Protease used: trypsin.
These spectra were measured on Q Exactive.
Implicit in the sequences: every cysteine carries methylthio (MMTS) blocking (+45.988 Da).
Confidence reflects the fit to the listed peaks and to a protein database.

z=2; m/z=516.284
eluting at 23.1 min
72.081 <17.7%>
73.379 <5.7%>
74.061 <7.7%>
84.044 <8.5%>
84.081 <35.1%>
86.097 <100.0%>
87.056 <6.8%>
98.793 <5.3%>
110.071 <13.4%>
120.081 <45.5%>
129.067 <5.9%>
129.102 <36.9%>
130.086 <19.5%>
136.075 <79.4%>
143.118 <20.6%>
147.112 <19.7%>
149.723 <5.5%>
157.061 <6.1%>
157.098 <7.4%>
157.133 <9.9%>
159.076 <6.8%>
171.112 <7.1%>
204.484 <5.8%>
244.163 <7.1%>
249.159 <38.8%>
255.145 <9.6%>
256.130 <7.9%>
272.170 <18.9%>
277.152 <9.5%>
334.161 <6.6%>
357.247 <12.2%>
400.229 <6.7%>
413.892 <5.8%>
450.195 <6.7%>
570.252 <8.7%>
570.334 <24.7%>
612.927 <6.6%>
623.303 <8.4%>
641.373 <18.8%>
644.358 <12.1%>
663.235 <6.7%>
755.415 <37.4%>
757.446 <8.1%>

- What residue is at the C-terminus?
  The residue is arginine (R).

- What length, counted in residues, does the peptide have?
  9 residues long.

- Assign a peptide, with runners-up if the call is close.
    LYNAGLQPR [0.99]

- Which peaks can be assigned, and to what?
  84.044 [imm Q-NH3] | 86.097 [imm L/I] | 87.056 [imm N] | 129.067 [int(AG)] | 136.075 [imm Y] | 143.118 [int(GL-CO)] | 171.112 [int(GL)] | 249.159 [a2] | 255.145 [y2-NH3] | 272.170 [y2] | 277.152 [b2] | 400.229 [y3] | 570.334 [y5] | 641.373 [y6] | 755.415 [y7]